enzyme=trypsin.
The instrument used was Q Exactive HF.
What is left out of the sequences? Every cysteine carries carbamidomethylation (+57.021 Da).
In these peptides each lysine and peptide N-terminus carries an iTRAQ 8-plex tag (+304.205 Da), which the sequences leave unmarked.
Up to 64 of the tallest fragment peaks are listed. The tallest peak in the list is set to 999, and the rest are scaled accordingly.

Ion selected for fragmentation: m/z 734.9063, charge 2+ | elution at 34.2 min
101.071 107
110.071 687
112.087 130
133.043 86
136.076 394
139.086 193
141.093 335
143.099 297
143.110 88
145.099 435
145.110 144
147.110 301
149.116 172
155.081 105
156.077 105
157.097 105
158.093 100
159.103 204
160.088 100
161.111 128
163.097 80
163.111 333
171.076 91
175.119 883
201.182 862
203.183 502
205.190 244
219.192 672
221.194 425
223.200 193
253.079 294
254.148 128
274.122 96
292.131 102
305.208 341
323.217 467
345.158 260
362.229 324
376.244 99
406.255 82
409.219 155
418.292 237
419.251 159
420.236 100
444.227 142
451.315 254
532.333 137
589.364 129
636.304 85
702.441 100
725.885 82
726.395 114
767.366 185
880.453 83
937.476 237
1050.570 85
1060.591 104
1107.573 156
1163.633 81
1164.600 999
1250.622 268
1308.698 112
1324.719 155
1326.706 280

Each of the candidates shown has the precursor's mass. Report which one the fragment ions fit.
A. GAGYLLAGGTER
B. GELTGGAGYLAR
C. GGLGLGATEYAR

C, namely GGLGLGATEYAR. The b and y ions that match come to 3 for A, 3 for B and 13 for C.

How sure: very high
Interpreted peaks:
- Imm-R-NH3, 112.087
- Imm-Y, 136.076
- y1-NH3, 158.093
- y1, 175.119
- b1, 362.229
- y3, 409.219
- b2, 419.251
- b3, 532.333
- b4, 589.364
- b5, 702.441
- precursor-NH3 2+, 726.395
- y7, 767.366
- y8, 880.453
- y9, 937.476
- y10, 1050.570
- b9, 1060.591
- y11, 1107.573